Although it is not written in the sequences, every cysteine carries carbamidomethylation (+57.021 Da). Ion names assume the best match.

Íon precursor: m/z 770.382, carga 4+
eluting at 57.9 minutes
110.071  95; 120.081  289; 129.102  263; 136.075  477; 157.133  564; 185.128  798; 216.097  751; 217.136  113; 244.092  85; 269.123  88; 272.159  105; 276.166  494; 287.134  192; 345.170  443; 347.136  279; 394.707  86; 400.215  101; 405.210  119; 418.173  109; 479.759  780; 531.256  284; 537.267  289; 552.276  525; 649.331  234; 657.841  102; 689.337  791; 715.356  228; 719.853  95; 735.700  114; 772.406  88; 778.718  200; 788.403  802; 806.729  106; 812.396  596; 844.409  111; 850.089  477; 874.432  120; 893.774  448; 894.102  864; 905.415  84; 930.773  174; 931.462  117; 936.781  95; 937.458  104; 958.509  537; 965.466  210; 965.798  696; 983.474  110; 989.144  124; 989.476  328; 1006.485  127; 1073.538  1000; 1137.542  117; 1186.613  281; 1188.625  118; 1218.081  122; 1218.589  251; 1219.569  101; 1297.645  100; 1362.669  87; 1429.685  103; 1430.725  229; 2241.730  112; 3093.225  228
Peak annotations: 110.071: imm H | 120.081: imm F | 157.133: a2 | 185.128: b2 | 216.097: int(SQ) | 244.092: int(DQ) | 269.123: int(ASQ-H2O) | 272.159: b3 | 276.166: y2 | 287.134: int(ASQ) | 345.170: y5^2+ | 347.136: int(SQM) | 394.707: y6^2+ | 400.215: b4 | 405.210: y3 | 418.173: int(ASQM) | 479.759: y8^2+ | 531.256: b5 | 537.267: y9^2+ | 552.276: y4 | 649.331: y11-NH3^2+ | 657.841: y11^2+ | 689.337: y5 | 715.356: y12^2+ | 735.700: y19^3+ | 778.718: y20^3+ | 788.403: y6 | 812.396: y21^3+ | 850.089: y22^3+ | 874.432: b8 | 893.774: y23^3+ | 894.102: y23^3+ 13C | 931.462: b9 | 958.509: y8 | 965.466: y25^3+ | 965.798: y25^3+ 13C | 989.144: y26^3+ | 989.476: y26^3+ 13C | 1073.538: y9 | 1137.542: b21-NH3^2+ | 1186.613: y10 | 1218.081: y21^2+ | 1218.589: b11 | 1297.645: y11-NH3 | 1429.685: y12
Proposed peptides:
1) IASQMITEGRMNGFIDQIDGIVHFETR (99%)
Calculated mass: 3077.5063 Da; Protein match: COP9 signalosome complex subunit 4 (COPS4, Q9BT78); Residues: 338-364; Protein's organism: Homo sapiens; Precursor neutral mass: 3077.499 Da

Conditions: Material from Homo sapiens was analysed. Peptides were produced with trypsin as the protease. Fragmentation by HCD.